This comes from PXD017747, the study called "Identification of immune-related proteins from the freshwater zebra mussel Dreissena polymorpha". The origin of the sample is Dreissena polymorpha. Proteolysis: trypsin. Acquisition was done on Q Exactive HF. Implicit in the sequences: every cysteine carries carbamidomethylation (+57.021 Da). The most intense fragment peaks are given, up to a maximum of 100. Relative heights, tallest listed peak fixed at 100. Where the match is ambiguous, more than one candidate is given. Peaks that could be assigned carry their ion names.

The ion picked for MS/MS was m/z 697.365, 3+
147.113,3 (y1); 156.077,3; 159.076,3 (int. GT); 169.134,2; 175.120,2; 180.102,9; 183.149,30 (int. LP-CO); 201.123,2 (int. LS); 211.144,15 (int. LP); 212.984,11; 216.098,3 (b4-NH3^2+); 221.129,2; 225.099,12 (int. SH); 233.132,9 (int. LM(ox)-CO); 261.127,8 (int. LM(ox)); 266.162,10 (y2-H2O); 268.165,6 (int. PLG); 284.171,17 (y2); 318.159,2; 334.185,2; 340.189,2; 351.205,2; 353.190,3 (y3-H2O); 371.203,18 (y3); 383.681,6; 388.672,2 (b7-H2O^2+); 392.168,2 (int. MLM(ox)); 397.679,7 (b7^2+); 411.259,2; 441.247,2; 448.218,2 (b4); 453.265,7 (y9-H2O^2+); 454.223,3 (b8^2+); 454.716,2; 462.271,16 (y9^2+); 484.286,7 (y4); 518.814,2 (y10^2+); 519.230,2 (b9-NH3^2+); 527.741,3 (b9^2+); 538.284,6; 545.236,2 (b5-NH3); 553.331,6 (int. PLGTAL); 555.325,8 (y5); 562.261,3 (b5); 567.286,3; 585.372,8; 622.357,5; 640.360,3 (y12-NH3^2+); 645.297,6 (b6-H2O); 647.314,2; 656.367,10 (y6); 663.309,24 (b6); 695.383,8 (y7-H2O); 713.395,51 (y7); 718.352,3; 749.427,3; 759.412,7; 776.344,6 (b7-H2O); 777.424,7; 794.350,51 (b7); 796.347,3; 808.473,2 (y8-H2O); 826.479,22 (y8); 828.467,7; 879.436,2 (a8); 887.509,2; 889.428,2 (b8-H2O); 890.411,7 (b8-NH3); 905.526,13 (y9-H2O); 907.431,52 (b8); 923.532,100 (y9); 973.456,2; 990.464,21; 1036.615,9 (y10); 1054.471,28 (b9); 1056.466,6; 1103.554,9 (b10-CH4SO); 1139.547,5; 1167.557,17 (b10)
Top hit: KGDFNTMLM(ox)LPLGTALSHK (prob. 99%)
Chemical formula: C92H152N24O27S2
Explained intensity: 82%
Source protein: Vitellogenin domain-containing protein (DPMN_192633, A0A9D4BFA6)
Organism: Dreissena polymorpha
Neutral mass: 2089.073 Da
Residues whose order the peaks leave open: K1-F4